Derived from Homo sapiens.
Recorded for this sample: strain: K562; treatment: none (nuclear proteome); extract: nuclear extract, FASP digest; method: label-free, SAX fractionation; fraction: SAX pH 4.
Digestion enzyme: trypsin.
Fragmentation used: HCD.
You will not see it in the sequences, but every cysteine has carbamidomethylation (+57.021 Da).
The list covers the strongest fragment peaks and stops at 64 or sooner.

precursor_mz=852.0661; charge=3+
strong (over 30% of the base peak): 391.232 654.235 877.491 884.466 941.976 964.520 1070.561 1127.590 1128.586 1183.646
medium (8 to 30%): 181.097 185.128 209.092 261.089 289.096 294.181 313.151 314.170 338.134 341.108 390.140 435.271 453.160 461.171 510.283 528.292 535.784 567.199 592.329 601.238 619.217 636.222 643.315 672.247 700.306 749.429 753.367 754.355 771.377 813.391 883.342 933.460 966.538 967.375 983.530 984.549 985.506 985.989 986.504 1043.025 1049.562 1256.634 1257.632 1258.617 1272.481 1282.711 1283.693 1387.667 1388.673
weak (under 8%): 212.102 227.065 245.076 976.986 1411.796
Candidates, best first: {"EPEDNSPNTCQVISVIQDHPFK": "confident"}
Modifications: only the fixed ones
Calculated monoisotopic mass: 2553.1806 Da
Mass error: -1.6 ppm
Source protein: Hemogen (HEMGN, Q9BXL5)
Species: Homo sapiens
Neutral mass: 2553.176 Da
Fragment ions: b2-18 (209.09), int. PN (212.10), int. ED-18 (227.07), int. ED (245.08), int. CQ (289.10), y2 (294.18), int. PNT (313.15), b3-18 (338.13), y3 (391.23), b4-18 (453.16), y4-18 (510.28), y4 (528.29), y9^2 (535.78), b5-18 (567.20), y10^2 (592.33), int. PNTCQ (601.24), y5 (643.32), b6-18 (654.24), b6 (672.25), int. PNTCQV (700.31), y6-18 (753.37), y6-17 (754.36), y6 (771.38), b8 (883.34), y7 (884.47), y16-17^2 (933.46), y16^2 (941.98), y17-17^2 (976.99), y8 (983.53), y9 (1070.56), y10 (1183.65), b11 (1272.48), y11 (1282.71)